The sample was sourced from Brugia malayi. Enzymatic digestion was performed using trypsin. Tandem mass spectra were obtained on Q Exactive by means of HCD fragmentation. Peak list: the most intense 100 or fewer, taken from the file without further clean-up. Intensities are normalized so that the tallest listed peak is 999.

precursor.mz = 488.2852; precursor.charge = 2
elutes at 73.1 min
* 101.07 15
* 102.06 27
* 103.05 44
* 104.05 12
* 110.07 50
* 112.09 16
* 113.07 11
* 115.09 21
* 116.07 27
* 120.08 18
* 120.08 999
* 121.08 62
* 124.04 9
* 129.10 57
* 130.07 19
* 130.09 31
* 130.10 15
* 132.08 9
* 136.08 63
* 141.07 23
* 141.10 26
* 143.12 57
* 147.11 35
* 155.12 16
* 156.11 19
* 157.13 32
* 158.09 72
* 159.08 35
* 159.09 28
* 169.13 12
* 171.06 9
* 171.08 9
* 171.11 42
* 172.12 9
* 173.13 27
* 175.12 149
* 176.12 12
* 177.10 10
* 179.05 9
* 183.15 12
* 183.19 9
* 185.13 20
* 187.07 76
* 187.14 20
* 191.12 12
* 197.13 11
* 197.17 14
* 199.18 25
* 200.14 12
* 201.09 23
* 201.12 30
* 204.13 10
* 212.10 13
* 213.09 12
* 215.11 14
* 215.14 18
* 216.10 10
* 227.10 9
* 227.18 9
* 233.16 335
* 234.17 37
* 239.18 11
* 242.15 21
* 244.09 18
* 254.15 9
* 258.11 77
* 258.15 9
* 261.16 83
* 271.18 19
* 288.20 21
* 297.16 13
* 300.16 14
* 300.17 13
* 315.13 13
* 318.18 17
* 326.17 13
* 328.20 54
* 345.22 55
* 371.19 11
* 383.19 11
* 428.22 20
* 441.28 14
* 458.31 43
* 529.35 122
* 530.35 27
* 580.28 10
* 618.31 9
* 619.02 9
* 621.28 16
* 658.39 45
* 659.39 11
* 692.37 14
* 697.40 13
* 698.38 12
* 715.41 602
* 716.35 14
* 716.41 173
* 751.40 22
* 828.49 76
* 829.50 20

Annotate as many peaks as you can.
| m/z | ion |
|---|---|
| 102.06 | Imm-E |
| 112.09 | Imm-R-NH3 |
| 120.08 | Imm-F |
| 121.08 | Imm-F isotope |
| 143.12 | internal-LG-CO |
| 157.13 | internal-AL-CO |
| 158.09 | y1-NH3 |
| 159.08 | internal-GE-CO |
| 171.11 | internal-LG |
| 172.12 | internal-LG isotope |
| 175.12 | y1 |
| 176.12 | y1 isotope |
| 185.13 | internal-AL |
| 187.07 | internal-GE |
| 201.09 | internal-EA |
| 233.16 | a2 |
| 234.17 | a2 isotope |
| 242.15 | internal-ALG |
| 258.11 | internal-GEA |
| 261.16 | b2 |
| 271.18 | y2-NH3 |
| 288.20 | y2 |
| 300.16 | internal-LGE |
| 300.17 | b3-H2O |
| 318.18 | b3 |
| 328.20 | y3-NH3 |
| 345.22 | y3 |
| 371.19 | internal-LGEA |
| 441.28 | y4-NH3 |
| 458.31 | y4 |
| 529.35 | y5 |
| 530.35 | y5 isotope |
| 658.39 | y6 |
| 659.39 | y6 isotope |
| 697.40 | y7-H2O |
| 698.38 | y7-NH3 |
| 715.41 | y7 |
| 716.41 | y7 isotope |
| 828.49 | y8 |
| 829.50 | y8 isotope |

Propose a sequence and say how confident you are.
FLGEALGLR, almost certain

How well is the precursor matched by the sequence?
With a calculated m/z of 488.2847, the error comes to +1.0 ppm.

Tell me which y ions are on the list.
y1, y2, y3, y4, y5, y6, y7 and y8.

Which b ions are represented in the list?
b2 and b3.

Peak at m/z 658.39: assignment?
For m/z 658.39, the assignment is y6: the last 6 residues (EALGLR), charge 1+.